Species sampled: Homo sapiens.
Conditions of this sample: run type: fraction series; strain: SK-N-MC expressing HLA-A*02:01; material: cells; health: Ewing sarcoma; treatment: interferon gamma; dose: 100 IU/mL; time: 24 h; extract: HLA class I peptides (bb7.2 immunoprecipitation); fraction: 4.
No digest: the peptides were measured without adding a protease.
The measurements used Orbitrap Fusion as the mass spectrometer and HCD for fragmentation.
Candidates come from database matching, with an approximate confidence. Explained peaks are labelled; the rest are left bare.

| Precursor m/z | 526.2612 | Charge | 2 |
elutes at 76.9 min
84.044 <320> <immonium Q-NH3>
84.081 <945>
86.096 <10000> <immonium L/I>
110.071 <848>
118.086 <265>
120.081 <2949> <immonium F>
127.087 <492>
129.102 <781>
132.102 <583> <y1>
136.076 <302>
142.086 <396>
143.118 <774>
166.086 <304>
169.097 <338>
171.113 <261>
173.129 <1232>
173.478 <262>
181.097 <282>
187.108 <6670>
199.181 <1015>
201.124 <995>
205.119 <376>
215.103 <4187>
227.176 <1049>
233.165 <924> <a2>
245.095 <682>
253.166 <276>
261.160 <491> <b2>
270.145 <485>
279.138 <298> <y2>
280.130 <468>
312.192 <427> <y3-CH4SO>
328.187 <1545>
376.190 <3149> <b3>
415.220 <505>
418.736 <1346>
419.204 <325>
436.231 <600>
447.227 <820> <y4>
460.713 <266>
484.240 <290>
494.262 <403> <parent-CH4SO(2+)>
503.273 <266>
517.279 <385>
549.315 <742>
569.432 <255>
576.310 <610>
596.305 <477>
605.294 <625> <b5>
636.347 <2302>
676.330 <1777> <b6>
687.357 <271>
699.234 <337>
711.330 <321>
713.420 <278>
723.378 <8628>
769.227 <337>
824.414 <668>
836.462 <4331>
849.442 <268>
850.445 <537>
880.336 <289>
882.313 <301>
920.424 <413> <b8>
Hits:
1. FLDTQAPM[Oxidation]L, 99%
Modified residues: oxidation on M8
Molecular formula: C47H74N10O15S
Monoisotopic mass: 1050.5056 Da
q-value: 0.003
From protein: Mediator of RNA polymerase II transcription subunit 12 (MED12, Q93074)
Location: 573-581
Protein's organism: Homo sapiens
Precursor neutral mass: 1050.508 Da